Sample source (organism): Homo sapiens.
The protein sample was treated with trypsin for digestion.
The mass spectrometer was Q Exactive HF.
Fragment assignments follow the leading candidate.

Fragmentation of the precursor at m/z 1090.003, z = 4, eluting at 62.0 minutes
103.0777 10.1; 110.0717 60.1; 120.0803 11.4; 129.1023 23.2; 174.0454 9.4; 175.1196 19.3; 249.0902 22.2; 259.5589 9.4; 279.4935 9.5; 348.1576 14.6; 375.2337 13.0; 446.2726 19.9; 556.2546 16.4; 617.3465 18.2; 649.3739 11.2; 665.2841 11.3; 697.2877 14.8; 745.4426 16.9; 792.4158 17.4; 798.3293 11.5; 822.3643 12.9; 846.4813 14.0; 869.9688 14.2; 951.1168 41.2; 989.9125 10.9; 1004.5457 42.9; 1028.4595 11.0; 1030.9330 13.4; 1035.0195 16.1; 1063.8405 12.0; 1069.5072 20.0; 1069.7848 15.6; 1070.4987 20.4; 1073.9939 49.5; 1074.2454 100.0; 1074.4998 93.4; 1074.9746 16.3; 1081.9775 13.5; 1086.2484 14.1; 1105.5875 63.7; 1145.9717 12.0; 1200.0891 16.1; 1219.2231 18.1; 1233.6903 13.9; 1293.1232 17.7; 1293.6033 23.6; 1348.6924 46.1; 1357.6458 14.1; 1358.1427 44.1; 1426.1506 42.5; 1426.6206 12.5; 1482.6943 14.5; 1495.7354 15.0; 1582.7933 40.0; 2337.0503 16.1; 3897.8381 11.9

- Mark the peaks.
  [(175.1196, "y1 +R"), (375.2337, "y3 +LS"), (446.2726, "y4 +A"), (745.4426, "y6 +WL"), (846.4813, "y7 +T"), (1004.5457, "y9 +SA"), (1105.5875, "y10 +T"), (1233.6903, "y11 +K"), (617.3465, "y11++"), (1582.7933, "y14 +SFD"), (869.9688, "y16++ +GV"), (1200.0891, "y22++"), (1293.1232, "y24++ +AD"), (1357.6458, "y25++ +E"), (1426.1506, "y26++ +H"), (951.1168, "y26+++"), (1482.6943, "y27++ +I"), (1069.5072, "y29+++ +NQ"), (249.0902, "b2 +M[+15.9949]T"), (348.1576, "b3 +V"), (556.2546, "b5 +AH"), (697.2877, "b11++"), (822.3643, "b13++ +IH"), (1073.9939, "prec-CH4SO++++"), (110.0717, "imm H"), (120.0803, "imm F"), (1074.2454, "prec-CH4SO++++ isotope"), (1074.4998, "prec-CH4SO++++ 2nd isotope"), (1358.1427, "y25++ isotope")]

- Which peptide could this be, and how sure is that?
  M[+15.9949]TVAHM[+15.9949]WFDNQIHEADTTENQSGVSFDKTSATWLALSR, probability 99%

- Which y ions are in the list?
  y1, y3, y4, y6, y7, y9, y10, y11, y14, y16, y22, y24, y25, y26, y27 and y29.

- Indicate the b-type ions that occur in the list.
  b2, b3, b5, b11 and b13.

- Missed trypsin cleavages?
  Missed sites: 1, after K28.

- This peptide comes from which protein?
  Sodium/potassium-transporting ATPase subunit alpha-1 (ATP1A1, P05023), residues 386 to 423.